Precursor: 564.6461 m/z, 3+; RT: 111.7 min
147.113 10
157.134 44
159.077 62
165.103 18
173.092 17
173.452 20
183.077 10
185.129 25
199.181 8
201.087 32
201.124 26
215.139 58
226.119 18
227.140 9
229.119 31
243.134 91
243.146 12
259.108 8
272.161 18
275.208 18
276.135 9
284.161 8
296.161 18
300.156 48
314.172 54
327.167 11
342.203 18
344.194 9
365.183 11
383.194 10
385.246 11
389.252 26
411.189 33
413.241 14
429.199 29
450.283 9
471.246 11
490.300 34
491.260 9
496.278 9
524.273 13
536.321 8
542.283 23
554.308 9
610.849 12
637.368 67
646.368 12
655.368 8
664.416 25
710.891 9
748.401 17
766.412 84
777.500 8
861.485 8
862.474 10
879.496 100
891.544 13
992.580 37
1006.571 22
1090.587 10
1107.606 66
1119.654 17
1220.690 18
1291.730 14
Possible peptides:
- SALEALDILEFTNKK (prob. 99%)
Calculated monoisotopic mass: 1690.9142 Da; Mass error: +1.4 ppm; Backbone bonds with an ion: 13 of 14; Protein match: Large ribosomal subunit protein uL22 (rplV, Q8RIG0); Precursor neutral mass: 1690.916 Da; Residues whose order the peaks leave open: S1-A2
What each peak is:
  879.50 y7
  243.13 int LE
  766.41 y6
  637.37 y5
  1107.61 y9
  159.08 b2
  215.14 int LE-CO
  314.17 int ALE
  300.16 int ALD
  157.13 int AL-CO
  992.58 y8
  490.30 y4
  201.09 int EA
  229.12 int LD
  429.20 int EALD
  201.12 int LD-CO
  389.25 y3
  185.13 int AL
  275.21 y2
  1220.69 y10
  342.20 int LDI
  272.16 b3
  296.16 int ALE-H2O
  173.09 int EA-CO
  748.40 y6-H2O
  413.24 int ALDI
  1291.73 y11
  610.85 y10^2+
  243.15 int NK
  646.37 y11^2+
  471.25 int DILE
  862.47 y7-NH3
  147.11 y1
  383.19 b4-H2O
  183.08 int EA-H2O
  1090.59 y9-NH3
  554.31 y9^2+
  344.19 int TNK
  710.89 y12^2+
  491.26 int FTNK
  861.49 y7-H2O

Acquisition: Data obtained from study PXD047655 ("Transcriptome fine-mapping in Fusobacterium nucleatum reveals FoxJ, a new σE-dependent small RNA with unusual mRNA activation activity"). Derived from Fusobacterium nucleatum subsp. nucleatum ATCC 23726. Experimental condition: strain: ATCC 23726; material: cells; genome: NZ_CP028109.1. The protease used was trypsin. Mass spectrometer: Orbitrap Fusion. Fragmentation method: HCD.